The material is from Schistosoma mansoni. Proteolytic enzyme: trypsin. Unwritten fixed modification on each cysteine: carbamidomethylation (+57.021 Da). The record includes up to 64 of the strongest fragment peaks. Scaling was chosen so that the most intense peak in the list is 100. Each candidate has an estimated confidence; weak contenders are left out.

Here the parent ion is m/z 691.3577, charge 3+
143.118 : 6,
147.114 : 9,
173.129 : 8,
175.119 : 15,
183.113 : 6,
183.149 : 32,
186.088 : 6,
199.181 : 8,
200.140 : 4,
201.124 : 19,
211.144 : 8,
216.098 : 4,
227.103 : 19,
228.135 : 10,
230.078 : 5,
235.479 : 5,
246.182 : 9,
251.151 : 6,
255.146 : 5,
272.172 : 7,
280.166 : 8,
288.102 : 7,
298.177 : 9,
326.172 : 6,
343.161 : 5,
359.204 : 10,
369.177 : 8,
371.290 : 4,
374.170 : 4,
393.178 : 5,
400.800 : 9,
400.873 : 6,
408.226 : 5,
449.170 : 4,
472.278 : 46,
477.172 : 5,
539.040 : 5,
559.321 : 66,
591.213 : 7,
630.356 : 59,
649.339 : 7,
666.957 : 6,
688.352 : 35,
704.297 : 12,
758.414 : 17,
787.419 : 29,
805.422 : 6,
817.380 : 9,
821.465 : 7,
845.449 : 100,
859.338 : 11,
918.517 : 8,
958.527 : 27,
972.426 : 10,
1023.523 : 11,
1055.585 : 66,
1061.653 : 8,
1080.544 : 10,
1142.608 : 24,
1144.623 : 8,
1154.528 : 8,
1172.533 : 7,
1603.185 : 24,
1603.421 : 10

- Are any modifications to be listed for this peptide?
  No, none.

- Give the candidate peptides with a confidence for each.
  INDTMEILSPLSQASLSPR (prob. 90%)

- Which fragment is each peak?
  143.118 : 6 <?>,
147.114 : 9 <?>,
173.129 : 8 <internal-LS-CO>,
175.119 : 15 <y1>,
183.113 : 6 <internal-LS-H2O>,
183.149 : 32 <internal-PL-CO>,
186.088 : 6 <?>,
199.181 : 8 <?>,
200.140 : 4 <a2>,
201.124 : 19 <internal-LS>,
211.144 : 8 <internal-PL>,
216.098 : 4 <internal-SQ>,
227.103 : 19 <?>,
228.135 : 10 <b2>,
230.078 : 5 <internal-ND>,
235.479 : 5 <?>,
246.182 : 9 <?>,
251.151 : 6 <?>,
255.146 : 5 <y2-NH3>,
272.172 : 7 <y2>,
280.166 : 8 <y5++>,
288.102 : 7 <?>,
298.177 : 9 <internal-LSP>,
326.172 : 6 <?>,
343.161 : 5 <b3>,
359.204 : 10 <y3>,
369.177 : 8 <?>,
371.290 : 4 <?>,
374.170 : 4 <internal-SQAS>,
393.178 : 5 <?>,
400.800 : 9 <?>,
400.873 : 6 <?>,
408.226 : 5 <?>,
449.170 : 4 <?>,
472.278 : 46 <?>,
477.172 : 5 <?>,
539.040 : 5 <?>,
559.321 : 66 <y5>,
591.213 : 7 <?>,
630.356 : 59 <y6>,
649.339 : 7 <?>,
666.957 : 6 <?>,
688.352 : 35 <?>,
704.297 : 12 <b6>,
758.414 : 17 <y7>,
787.419 : 29 <?>,
805.422 : 6 <?>,
817.380 : 9 <b7>,
821.465 : 7 <?>,
845.449 : 100 <y8>,
859.338 : 11 <?>,
918.517 : 8 <?>,
958.527 : 27 <y9>,
972.426 : 10 <?>,
1023.523 : 11 <?>,
1055.585 : 66 <y10>,
1061.653 : 8 <?>,
1080.544 : 10 <?>,
1142.608 : 24 <y11>,
1144.623 : 8 <?>,
1154.528 : 8 <?>,
1172.533 : 7 <?>,
1603.185 : 24 <?>,
1603.421 : 10 <?>

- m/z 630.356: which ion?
  That's y6 at m/z 630.356, in other words the last 6 residues (ASLSPR), charge 1+.

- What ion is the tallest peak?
  For m/z 845.449, the assignment is y8: the last 8 residues (SQASLSPR), charge 1+.